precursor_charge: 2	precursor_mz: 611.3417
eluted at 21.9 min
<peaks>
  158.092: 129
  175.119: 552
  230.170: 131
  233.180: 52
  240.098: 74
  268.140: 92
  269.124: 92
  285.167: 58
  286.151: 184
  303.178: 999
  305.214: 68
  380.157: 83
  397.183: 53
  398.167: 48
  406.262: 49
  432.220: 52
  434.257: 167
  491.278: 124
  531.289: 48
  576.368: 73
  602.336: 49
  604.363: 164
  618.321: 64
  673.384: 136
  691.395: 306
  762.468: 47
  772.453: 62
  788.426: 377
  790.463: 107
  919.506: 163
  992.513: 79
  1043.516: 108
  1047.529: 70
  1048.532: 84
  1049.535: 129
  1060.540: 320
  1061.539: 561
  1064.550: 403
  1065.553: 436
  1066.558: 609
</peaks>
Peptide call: [TMTpro]-EGLSVEQR
Assignment confidence: 99%
Mods: a TMTpro tag on the N-terminus; Molecular formula: C45[13C]7H89N13[15N]2O18; Mass error: +0.2 ppm; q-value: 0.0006; From protein: Alpha-ketoglutarate-dependent dioxygenase FTO (Fto, Q2A121); Position in protein: 421-428; Taxon: Rattus norvegicus
Peak annotations: 303.178 = y2+ | 175.119 = y1+ | 788.426 = y7+ | 691.395 = b4+ | 286.151 = y2-NH3+ | 434.257 = b1+ | 604.363 = b3+ | 919.506 = b6+ | 673.384 = b4-H2O+ | 158.092 = y1-NH3+ | 491.278 = b2+ | 790.463 = b5+ | 576.368 = a3+ | 305.214 = whole tag | 618.321 = y5+ | 772.453 = b5-H2O+ | 285.167 = y2-H2O+ | 432.220 = y3+ | 406.262 = a1+ | 602.336 = p-H2O++ | 531.289 = y4+ | 762.468 = a5+

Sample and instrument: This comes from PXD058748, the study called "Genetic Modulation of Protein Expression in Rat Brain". Taxon: Rattus norvegicus. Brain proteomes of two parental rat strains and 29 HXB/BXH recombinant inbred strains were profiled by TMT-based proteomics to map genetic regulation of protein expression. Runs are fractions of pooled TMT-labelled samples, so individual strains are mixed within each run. Experimental condition: material: whole brain. The protein sample was treated with trypsin for digestion. Precursors were fragmented using HCD; instrument: Orbitrap Fusion.